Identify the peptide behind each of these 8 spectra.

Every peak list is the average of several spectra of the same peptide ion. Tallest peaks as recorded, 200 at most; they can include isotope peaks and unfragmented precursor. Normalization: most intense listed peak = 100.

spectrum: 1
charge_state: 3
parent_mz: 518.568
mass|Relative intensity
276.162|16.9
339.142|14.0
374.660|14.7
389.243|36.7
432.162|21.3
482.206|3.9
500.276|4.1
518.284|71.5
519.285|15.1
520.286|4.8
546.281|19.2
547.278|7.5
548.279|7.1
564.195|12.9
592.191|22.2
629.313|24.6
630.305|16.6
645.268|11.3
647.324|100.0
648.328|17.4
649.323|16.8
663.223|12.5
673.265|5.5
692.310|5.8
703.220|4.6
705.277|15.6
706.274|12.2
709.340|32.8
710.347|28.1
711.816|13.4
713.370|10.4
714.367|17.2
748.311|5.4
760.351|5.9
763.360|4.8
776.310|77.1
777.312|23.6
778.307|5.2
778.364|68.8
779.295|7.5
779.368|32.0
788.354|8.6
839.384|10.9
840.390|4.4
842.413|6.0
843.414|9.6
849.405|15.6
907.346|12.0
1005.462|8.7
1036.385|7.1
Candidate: MYHC[Carbamidomethyl]IAMEEITR (very strong, 99%)
Peak labels:
y5+	647.324
b6+	776.310
y6+	778.364
y3+	389.243
y6+ isotope	779.368
y5-H2O+	629.313
b6+ isotope	777.312
b4+	592.191
b3+	432.162
y5+ isotope	648.328
y2+	276.162
y7+	849.405
b5+	705.277
y11++	711.816
a4+	564.195
b5+ isotope	706.274
b7+	907.346
b8+	1036.385
y6-H2O+	760.351
a6+	748.311
b6+ 2nd isotope	778.307
y4-H2O+	500.276
int(HC[Carbamidomethyl]IA)	482.206

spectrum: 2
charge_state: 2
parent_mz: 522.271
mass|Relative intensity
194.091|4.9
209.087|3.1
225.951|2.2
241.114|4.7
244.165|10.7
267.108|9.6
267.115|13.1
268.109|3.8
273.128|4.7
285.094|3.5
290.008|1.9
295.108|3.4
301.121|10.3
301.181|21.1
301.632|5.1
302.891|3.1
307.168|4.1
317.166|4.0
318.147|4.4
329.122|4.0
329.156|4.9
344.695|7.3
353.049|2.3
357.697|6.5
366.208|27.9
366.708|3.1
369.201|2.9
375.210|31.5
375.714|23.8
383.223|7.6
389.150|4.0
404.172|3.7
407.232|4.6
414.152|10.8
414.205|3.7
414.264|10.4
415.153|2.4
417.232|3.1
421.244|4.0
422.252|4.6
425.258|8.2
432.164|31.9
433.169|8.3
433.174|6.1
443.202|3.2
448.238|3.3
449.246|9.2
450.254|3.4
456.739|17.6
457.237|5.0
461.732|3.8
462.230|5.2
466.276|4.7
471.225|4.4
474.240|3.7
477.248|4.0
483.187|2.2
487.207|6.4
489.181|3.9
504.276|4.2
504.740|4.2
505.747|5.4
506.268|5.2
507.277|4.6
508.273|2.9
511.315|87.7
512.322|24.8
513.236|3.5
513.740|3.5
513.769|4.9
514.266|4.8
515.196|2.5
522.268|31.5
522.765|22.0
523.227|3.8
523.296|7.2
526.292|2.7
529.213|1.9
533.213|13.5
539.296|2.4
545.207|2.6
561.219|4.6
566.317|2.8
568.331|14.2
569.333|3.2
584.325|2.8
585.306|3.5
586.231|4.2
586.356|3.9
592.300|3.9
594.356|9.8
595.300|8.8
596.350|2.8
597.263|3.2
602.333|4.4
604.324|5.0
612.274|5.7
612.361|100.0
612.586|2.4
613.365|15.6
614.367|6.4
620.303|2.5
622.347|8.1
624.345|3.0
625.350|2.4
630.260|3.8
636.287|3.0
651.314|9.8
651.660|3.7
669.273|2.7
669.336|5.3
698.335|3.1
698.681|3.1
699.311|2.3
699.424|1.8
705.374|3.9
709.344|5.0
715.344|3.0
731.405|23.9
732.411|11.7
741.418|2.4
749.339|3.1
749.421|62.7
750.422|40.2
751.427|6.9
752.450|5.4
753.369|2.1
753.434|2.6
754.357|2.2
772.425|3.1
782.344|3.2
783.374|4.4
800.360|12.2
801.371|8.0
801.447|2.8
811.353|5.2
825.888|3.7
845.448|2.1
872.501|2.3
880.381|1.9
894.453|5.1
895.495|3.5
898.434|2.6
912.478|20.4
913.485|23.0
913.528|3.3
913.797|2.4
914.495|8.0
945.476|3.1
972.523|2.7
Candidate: MYHTPLGPK (very strong, 99%)
Peak labels:
y6+	612.361
y5+	511.315
y7+	749.421
y7+ isotope	750.422
b3+	432.164
y7++	375.210
prec++	522.268
y7-H2O++	366.208
y5+ isotope	512.322
y7-H2O+	731.405
y7++ isotope	375.714
y8+ isotope	913.485
prec++ isotope	522.765
y3+	301.181
y8+	912.478
y8++	456.739
y6+ isotope	613.365
b4+	533.213
b7+	800.360
y7-H2O+ isotope	732.411
b3-H2O+	414.152
y2+	244.165
y4+	414.264
int(YH)	301.121
y6-H2O+	594.356
b4++	267.108
int(HTPL)	449.246
b3+ isotope	433.169
b7+ isotope	801.371
y8+ 2nd isotope	914.495
y7+ 2nd isotope	751.427
y6+ 2nd isotope	614.367
b3+ isotope	433.174
y8-H2O+	894.453
y8++ isotope	457.237
int(YH-CO)	273.128
b5+	630.260
a3+	404.172
prec-NH3++	513.740
b2+	295.108
int(HTPL) isotope	450.254
y8-NH3++	448.238
b7-H2O+	782.344
y7-H2O++ isotope	366.708
int(TPLG)	369.201
b4-H2O+	515.196
b3-H2O+ isotope	415.153

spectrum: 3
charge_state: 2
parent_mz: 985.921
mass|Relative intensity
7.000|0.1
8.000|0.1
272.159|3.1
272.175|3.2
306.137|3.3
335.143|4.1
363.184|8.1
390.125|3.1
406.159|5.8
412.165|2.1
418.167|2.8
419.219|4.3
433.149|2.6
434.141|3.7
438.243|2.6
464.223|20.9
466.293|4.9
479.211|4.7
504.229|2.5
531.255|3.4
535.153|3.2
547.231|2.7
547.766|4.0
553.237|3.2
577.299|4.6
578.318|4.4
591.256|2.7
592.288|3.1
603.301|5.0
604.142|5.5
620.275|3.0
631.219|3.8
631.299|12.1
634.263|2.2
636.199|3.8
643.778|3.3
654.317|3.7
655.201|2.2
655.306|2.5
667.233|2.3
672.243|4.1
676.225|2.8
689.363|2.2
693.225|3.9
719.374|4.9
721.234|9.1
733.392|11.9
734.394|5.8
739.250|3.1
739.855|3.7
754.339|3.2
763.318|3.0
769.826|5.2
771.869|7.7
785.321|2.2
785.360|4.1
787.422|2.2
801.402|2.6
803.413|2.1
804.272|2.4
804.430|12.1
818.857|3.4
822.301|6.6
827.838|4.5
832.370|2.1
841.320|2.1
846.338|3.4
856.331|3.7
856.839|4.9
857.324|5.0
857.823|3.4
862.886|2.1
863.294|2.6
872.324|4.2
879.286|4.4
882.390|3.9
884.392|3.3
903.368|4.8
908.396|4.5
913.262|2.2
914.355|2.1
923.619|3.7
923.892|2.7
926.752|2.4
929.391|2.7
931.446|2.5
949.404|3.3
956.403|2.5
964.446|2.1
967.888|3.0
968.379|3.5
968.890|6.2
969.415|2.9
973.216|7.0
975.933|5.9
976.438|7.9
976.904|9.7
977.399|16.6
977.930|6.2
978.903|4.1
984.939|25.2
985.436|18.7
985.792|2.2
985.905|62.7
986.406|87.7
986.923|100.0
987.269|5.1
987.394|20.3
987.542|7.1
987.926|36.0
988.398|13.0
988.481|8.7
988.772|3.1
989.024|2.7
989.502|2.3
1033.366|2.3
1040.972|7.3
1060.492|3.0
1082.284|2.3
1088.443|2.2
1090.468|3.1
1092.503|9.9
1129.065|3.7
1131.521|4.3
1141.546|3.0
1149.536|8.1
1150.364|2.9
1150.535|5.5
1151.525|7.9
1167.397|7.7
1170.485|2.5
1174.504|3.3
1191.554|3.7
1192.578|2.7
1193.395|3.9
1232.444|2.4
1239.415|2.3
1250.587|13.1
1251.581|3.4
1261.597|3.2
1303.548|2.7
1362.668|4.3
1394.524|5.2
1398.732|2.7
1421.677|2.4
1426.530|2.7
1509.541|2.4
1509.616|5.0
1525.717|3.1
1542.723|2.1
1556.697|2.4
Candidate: MWDC[Carbamidomethyl]QTGQC[Carbamidomethyl]AGVITMGR (very strong, 99%)
Peak labels:
prec++ 2nd isotope	986.923
prec++ isotope	986.406
prec++	985.905
y4+	464.223
prec-NH3++	977.399
y12+	1250.587
y8+	804.430
y7+	733.392
y10+	1092.503
prec-H2O++	976.904
b5+	721.234
y3+	363.184
y11+	1149.536
b9+	1167.397
b6+	822.301
y7+ isotope	734.394
y11+ isotope	1150.535
b12+	1394.524
y14++	769.826
y5+	577.299
b7+	879.286
y11-H2O+	1131.521
y15-NH3++	818.857
y12+ isotope	1251.581
b9-NH3+	1150.364
b3+	433.149
b6-H2O+	804.272
y8-NH3+	787.422
y9+	964.446

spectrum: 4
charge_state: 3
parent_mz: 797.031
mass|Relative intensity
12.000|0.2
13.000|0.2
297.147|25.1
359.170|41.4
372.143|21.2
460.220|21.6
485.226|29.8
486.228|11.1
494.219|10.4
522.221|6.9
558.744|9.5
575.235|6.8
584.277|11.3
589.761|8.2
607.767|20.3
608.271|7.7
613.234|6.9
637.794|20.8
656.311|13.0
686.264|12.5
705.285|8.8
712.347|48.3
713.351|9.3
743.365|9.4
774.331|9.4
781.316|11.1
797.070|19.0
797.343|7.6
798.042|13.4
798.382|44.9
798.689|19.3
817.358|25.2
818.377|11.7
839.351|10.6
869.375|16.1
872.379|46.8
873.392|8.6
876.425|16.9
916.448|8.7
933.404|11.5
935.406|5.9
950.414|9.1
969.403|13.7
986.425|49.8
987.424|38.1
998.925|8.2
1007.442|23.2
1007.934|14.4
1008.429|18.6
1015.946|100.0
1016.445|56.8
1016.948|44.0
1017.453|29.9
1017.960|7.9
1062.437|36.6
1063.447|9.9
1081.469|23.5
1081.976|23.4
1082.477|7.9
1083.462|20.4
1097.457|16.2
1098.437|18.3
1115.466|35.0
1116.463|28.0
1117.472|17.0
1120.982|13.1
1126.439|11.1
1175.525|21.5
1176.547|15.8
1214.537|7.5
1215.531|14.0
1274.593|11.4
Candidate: NLMPQAYDELVENC[Carbamidomethyl]NILESH (very strong, 99%)
Peak labels:
y17++	1015.946
y17++ isotope	1016.445
y8+	986.425
y6+	712.347
y7+	872.379
y17++ 2nd isotope	1016.948
b3+	359.170
y8+ isotope	987.424
b9+	1062.437
y9+	1115.466
y17++ 3rd isotope	1017.453
y4+	485.226
y9+ isotope	1116.463
int(PQA)	297.147
y18++	1081.469
y18++ isotope	1081.976
y17-NH3++	1007.442
int(PQAY)	460.220
b10+	1175.525
y3+	372.143
y10++	607.767
y17-NH3++ 2nd isotope	1008.429
y9-NH3+	1098.437
y9+ 2nd isotope	1117.472
y9-H2O+	1097.457
b10+ isotope	1176.547
y17-NH3++ isotope	1007.934
y8-NH3+	969.403
b7+	818.377
b8+	933.404
b11+	1274.593
b5+	584.277
y4+ isotope	486.228
b9+ isotope	1063.447
y6+ isotope	713.351
y7+ isotope	873.392
y18++ 2nd isotope	1082.477
y10++ isotope	608.271
y10+	1214.537
int(PQAYD)	575.235

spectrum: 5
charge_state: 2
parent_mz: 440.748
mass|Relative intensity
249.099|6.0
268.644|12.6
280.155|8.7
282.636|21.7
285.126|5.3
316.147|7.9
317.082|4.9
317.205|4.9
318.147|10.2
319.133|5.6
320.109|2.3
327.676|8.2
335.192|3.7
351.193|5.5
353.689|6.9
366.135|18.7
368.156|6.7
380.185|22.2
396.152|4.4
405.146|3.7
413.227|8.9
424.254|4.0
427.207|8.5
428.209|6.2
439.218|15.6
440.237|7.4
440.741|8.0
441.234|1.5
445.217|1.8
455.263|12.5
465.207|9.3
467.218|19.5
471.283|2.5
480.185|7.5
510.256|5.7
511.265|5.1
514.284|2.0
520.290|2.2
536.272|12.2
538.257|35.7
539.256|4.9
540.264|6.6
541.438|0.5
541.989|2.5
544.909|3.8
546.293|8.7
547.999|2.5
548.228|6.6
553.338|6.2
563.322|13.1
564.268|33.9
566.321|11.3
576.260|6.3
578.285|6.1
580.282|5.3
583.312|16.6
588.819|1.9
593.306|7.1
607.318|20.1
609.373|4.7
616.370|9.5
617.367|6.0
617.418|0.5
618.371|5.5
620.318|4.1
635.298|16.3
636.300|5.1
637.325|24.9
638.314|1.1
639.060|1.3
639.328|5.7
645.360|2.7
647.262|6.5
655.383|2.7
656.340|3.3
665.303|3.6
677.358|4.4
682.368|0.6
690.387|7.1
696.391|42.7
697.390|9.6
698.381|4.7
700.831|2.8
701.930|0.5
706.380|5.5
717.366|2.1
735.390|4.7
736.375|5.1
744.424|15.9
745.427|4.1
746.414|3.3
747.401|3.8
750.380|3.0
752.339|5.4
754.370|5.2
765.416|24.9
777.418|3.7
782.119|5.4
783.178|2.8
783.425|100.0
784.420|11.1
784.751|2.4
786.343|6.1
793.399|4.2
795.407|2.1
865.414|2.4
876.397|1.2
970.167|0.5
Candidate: PSLEHAVK (very strong, 99%)
Peak labels:
y7+	783.425
y6+	696.391
b5+	564.268
y7-H2O+	765.416
int(LEH)	380.185
b5++	282.636
int(SLEH)	467.218
y5+	583.312
b6+	635.298
a5+	536.272
y7+ isotope	784.420
b6++	318.147
y6+ isotope	697.390
b3-H2O+	280.155
b4+	427.207
prec++	440.741
b6+ isotope	636.300
y3+	317.205
prec++ isotope	441.234

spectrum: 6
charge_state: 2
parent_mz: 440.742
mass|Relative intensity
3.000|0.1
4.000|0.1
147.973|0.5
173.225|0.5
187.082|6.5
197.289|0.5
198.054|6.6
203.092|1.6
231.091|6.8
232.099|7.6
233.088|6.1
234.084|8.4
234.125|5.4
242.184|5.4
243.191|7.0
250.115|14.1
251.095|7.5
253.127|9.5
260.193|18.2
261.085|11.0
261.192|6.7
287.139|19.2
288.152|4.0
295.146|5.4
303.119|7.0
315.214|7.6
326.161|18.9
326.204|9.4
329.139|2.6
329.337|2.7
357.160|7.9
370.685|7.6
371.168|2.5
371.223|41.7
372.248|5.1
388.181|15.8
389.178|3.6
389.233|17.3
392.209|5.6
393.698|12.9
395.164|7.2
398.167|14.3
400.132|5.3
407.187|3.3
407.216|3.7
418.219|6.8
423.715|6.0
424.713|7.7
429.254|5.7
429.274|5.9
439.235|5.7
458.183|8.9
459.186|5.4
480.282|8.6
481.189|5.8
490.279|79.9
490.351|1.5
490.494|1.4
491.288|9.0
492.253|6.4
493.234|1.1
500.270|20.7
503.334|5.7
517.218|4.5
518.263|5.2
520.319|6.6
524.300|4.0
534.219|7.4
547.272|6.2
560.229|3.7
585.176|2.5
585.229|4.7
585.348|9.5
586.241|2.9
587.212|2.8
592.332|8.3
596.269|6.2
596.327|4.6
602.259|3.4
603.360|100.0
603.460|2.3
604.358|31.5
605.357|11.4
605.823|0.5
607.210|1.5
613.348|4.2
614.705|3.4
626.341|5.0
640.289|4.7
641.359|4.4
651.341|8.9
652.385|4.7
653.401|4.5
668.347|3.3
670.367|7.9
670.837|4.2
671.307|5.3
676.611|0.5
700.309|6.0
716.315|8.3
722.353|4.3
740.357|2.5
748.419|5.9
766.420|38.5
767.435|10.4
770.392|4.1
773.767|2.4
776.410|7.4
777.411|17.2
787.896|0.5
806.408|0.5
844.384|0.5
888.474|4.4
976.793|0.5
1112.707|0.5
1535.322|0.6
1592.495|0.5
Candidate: NYLTELK (very strong, 99%)
Peak labels:
y5+	603.360
y4+	490.279
y3-H2O+	371.223
y6+	766.420
y5+ isotope	604.358
y2+	260.193
y3+	389.233
a2+	250.115
y5+ 2nd isotope	605.357
b2-NH3+	261.085
y6+ isotope	767.435
y5-H2O+	585.348
y4+ isotope	491.288
y2+ isotope	261.192
y6-H2O+	748.419
y2-H2O+	242.184

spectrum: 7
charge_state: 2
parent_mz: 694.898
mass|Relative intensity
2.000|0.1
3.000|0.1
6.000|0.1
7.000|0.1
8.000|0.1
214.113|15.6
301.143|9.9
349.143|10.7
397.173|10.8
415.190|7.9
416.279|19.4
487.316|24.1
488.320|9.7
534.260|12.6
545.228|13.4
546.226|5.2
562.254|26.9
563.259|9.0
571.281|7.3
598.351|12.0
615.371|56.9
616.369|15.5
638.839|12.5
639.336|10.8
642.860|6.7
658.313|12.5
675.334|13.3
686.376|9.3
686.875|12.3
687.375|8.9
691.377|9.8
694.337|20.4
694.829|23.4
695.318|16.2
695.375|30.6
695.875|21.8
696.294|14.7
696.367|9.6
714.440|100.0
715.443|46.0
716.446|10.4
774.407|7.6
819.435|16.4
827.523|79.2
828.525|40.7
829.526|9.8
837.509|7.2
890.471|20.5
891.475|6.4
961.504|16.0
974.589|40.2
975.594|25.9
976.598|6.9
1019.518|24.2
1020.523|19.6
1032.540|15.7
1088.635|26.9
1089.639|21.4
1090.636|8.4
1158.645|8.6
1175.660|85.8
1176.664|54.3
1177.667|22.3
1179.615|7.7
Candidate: NVSNFLVQAGIVK (very strong, 99%)
Peak labels:
y7+	714.440
y11+	1175.660
y8+	827.523
y6+	615.371
y11+ isotope	1176.664
y7+ isotope	715.443
y8+ isotope	828.525
y9+	974.589
y10+	1088.635
b5+	562.254
y9+ isotope	975.594
y5+	487.316
y11+ 2nd isotope	1177.667
y10+ isotope	1089.639
y4+	416.279
b2+	214.113
y6+ isotope	616.369
b5-NH3+	545.228
b6+	675.334
a5+	534.260
b6-NH3+	658.313
prec-NH3++ isotope	686.875
y6-NH3+	598.351
b4-H2O+	397.173
int(SNF)	349.143
y7+ 2nd isotope	716.446
b3+	301.143
y8+ 2nd isotope	829.526
y5+ isotope	488.320
prec-NH3++	686.376
b5+ isotope	563.259
prec-NH3++ 2nd isotope	687.375
y11-NH3+	1158.645
y10+ 2nd isotope	1090.636
b4+	415.190
b7+	774.407
y9+ 2nd isotope	976.598
b5-NH3+ isotope	546.226

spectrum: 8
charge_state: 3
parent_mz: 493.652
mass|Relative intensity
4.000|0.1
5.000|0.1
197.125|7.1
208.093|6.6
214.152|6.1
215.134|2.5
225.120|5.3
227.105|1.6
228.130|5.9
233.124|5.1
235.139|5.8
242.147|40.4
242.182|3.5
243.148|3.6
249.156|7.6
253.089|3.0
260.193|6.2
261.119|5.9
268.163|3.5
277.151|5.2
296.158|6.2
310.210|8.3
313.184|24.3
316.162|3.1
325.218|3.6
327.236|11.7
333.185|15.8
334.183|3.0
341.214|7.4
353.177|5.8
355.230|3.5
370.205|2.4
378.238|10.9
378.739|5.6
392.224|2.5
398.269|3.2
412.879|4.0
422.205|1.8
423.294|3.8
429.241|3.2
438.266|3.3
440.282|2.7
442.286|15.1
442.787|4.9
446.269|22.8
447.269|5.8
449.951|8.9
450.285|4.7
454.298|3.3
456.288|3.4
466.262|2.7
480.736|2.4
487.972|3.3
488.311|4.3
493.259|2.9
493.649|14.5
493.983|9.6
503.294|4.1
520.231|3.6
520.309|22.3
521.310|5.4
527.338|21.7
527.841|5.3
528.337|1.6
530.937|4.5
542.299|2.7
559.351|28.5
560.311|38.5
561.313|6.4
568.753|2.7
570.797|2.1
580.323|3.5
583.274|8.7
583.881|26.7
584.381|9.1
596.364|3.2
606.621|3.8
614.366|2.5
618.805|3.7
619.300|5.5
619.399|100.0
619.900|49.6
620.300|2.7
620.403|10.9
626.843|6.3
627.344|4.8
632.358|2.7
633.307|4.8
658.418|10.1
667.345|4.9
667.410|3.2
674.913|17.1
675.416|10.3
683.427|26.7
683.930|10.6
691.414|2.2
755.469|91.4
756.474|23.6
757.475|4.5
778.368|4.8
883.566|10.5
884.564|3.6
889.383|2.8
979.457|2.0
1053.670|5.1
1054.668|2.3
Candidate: LQALGIKPVILTGR (very strong, 99%)
Peak labels:
y12++	619.399
y7+	755.469
y12++ isotope	619.900
b2+	242.147
y5+	559.351
y13++	683.427
y11++	583.881
b3+	313.184
y7+ isotope	756.474
y4+	446.269
y10++	527.338
y13-NH3++	674.913
y3+	333.185
y8++	442.286
prec+++	493.649
y12++ 2nd isotope	620.403
y7++	378.238
y13++ isotope	683.930
y8+	883.566
y13-NH3++ isotope	675.416
y6+	658.418
prec+++ isotope	493.983
y11++ isotope	584.381
int(PVI)	310.210
int(PV)	197.125
b3-NH3+	296.158
a2+	214.152
y4+ isotope	447.269
y7++ isotope	378.739
b2-NH3+	225.120
y10++ isotope	527.841
y10+	1053.670
y8++ isotope	442.787
y7+ 2nd isotope	757.475
prec-NH3+++ isotope	488.311
int(PVIL)	423.294
int(KPV)	325.218
y8+ isotope	884.564
b2+ isotope	243.148
int(IK)	242.182
int(ALGI)	355.230
prec-NH3+++	487.972
y4-NH3+	429.241
y3-NH3+	316.162
y3+ isotope	334.183
b5-NH3+	466.262
int(LT)	215.134
int(QALG)	370.205
y10+ isotope	1054.668
y10++ 2nd isotope	528.337

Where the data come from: Species sampled: Zea mays. Acquired with CID fragmentation.